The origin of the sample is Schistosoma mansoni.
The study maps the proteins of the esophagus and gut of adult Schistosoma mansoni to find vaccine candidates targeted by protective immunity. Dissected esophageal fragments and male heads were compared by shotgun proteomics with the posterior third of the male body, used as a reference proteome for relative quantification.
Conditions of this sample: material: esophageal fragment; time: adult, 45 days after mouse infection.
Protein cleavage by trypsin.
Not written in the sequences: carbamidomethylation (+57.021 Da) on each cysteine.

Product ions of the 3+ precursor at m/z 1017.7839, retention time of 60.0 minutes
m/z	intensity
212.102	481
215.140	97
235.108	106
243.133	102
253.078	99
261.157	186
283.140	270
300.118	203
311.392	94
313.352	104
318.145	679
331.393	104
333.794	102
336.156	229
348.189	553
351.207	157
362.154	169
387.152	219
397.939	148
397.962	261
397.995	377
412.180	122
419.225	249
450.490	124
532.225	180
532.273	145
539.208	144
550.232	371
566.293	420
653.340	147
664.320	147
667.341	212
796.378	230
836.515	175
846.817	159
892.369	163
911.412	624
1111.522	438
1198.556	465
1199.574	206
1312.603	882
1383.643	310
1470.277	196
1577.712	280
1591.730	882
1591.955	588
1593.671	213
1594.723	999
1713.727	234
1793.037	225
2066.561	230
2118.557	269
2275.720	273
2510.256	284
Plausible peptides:
1) TSFMTISDPSDSSTPNANSSLDETFASNK	90%
Modified residues: none; Elemental formula: C126H195N33O53S; Monoisotopic mass: 3050.3299 Da; Precursor error: +0.0 ppm; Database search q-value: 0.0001; Protein match: BCL domain-containing protein (A0A5K4EZG3); Location: 22-50; Organism: Schistosoma mansoni; Neutral mass: 3050.330 Da; Stretches of unproven order: T1-F3, M4-T14, P15-N16, S20-L21, N28-K29
Fragment annotation: y2 +NK at 261.157, y3 +S at 348.189, y4 +A at 419.225, y5 +F at 566.293, y6 +T at 667.341, y7 +E at 796.378, y8 +D at 911.412, y10 +SL at 1111.522, y11 +S at 1198.556, y12 +N at 1312.603, y13 +A at 1383.643, y15 +PN at 1594.723, b3 +TSF at 336.156, y15-NH3 at 1577.712, b3-H2O at 318.145, b5-H2O at 550.232, int PN at 212.102, int TI at 215.140, int SF at 235.108, int PNA at 283.140, int SDP at 300.118, int SDPS at 387.152